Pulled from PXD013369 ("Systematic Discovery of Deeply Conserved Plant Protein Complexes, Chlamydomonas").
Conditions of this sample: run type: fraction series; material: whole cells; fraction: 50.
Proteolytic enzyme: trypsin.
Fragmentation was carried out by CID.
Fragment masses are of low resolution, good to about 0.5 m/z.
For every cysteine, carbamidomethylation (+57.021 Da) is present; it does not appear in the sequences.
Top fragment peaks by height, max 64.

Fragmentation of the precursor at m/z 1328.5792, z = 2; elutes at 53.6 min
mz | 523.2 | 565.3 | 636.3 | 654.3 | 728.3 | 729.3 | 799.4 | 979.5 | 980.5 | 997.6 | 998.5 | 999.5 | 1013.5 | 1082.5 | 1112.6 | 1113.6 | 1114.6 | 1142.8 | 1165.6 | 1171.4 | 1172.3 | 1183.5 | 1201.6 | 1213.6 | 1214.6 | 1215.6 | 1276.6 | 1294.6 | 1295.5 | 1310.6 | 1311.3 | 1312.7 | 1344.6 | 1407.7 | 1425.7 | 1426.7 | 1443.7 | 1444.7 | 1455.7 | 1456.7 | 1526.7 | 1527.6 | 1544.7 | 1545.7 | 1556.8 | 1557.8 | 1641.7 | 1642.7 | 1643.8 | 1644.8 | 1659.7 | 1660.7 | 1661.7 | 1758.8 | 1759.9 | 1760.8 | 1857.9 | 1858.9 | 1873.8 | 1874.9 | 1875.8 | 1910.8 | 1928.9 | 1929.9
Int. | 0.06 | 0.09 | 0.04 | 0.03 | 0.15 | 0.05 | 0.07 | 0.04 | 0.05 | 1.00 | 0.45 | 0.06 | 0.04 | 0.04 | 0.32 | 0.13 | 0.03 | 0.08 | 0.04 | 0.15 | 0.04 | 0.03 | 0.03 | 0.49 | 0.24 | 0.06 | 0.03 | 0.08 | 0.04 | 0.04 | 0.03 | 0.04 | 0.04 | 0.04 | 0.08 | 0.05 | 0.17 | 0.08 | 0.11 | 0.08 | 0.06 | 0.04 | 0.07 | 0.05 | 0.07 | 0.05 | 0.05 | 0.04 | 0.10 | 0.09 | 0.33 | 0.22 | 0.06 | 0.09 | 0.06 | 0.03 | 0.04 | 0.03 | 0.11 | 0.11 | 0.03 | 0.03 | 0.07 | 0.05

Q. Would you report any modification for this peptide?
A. No reportable modification.

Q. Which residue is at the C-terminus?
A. Arginine, symbol R.

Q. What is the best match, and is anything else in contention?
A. EADGPALEDDSTEITDPTAYFENR (0.99)

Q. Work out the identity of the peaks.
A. 565.3 -> y4, 728.3 -> y5, 799.4 -> y6, 997.6 -> y8, 1112.6 -> y9, 1213.6 -> y10, 1455.7 -> y12, 1556.8 -> y13, 1643.8 -> y14, 1758.8 -> y15, 1873.8 -> y16, 1142.8 -> y20^2, 1171.4 -> y21^2, 654.3 -> b7, 1013.5 -> b10, 1201.6 -> b12, 1443.7 -> b14, 1544.7 -> b15, 1659.7 -> b16, 1857.9 -> b18, 1928.9 -> b19, 979.5 -> y8-18, 980.5 -> y8-17, 523.2 -> b6-18, 636.3 -> b7-18, 1082.5 -> b11-18, 1183.5 -> b12-18, 1312.7 -> b13-18, 1425.7 -> b14-18, 1526.7 -> b15-18, 1641.7 -> b16-18, 1910.8 -> b19-18, 729.3 -> y5 13C, 998.5 -> y8 13C, 1113.6 -> y9 13C, 1214.6 -> y10 13C, 1426.7 -> b14-18 13C, 1444.7 -> b14 13C, 1456.7 -> y12 13C, 1527.6 -> b15-18 13C, 1545.7 -> b15 13C, 1557.8 -> y13 13C, 1642.7 -> b16-18 13C, 1644.8 -> y14 13C, 1660.7 -> b16 13C, 1759.9 -> y15 13C, 1858.9 -> b18 13C, 1874.9 -> y16 13C, 1929.9 -> b19 13C

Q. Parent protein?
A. Lysine--tRNA ligase (CHLRE_03g160500v5, A8J7C8), residues 64 to 87.